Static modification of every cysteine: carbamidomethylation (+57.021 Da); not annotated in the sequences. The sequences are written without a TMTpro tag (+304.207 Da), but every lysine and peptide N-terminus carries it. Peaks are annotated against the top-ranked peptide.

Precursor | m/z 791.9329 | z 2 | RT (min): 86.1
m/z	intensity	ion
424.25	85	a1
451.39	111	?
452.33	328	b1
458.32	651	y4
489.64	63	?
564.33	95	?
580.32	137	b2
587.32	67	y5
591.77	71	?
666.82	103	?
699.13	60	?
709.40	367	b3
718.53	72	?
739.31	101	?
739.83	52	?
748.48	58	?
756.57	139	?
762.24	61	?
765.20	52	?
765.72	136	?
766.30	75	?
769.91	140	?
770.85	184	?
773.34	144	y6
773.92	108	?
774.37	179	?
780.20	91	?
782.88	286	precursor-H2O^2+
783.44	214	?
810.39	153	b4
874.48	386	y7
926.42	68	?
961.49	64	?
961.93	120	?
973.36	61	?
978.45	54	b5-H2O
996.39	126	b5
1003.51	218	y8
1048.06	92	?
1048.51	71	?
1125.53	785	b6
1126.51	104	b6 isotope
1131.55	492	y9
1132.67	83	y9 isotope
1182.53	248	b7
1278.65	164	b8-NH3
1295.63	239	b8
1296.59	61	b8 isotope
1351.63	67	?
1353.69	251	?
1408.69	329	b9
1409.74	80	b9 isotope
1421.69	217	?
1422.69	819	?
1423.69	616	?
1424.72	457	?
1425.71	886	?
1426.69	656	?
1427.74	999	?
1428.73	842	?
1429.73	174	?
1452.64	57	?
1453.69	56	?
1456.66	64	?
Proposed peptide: FQETWEGIIR
Chance of being right: 0.99
Formula: C67[13C]7H112N16[15N]2O20; Calculated mass: 1581.8476 Da; Error: +2.3 ppm; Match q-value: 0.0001; Protein match: TetR-family transcriptional regulator (KY5_5676, A0A291QGT5); Order not fixed by the main ion series: none

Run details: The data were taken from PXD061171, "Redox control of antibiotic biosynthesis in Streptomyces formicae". The origin of the sample is Streptomyces formicae. Sample conditions: material: whole-cell biomass; medium: SFM agar; time: 5 days growth. For digestion, trypsin was used. Precursors were fragmented using CID; instrument: Orbitrap Eclipse. Fragment m/z values are accurate only to about 0.5.